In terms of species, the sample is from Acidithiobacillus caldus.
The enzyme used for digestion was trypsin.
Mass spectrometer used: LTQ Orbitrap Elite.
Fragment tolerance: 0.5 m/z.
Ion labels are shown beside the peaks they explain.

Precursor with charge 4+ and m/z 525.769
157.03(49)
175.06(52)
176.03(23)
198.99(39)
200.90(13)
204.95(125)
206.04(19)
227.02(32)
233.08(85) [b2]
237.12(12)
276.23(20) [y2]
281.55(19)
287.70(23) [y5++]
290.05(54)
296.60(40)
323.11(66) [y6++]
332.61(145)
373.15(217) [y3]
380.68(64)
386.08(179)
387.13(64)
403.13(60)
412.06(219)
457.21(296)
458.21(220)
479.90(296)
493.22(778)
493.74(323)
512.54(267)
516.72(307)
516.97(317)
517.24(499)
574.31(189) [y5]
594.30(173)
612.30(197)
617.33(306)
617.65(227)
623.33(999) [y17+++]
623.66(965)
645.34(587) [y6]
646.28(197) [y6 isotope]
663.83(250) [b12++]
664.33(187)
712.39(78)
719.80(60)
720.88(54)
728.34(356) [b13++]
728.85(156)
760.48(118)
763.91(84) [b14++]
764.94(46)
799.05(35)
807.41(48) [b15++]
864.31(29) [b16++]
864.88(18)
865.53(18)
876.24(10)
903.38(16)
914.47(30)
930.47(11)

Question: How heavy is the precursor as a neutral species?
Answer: In daltons, 2099.047, from (m/z − 1.00728) × 4.

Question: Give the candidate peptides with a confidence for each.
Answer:
- TMIAVRPRAENSEASNPEK - high, 99%

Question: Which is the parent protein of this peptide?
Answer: Fimbrial protein (BAE30_09295, A0A1E7YUJ3), residues 101 to 119.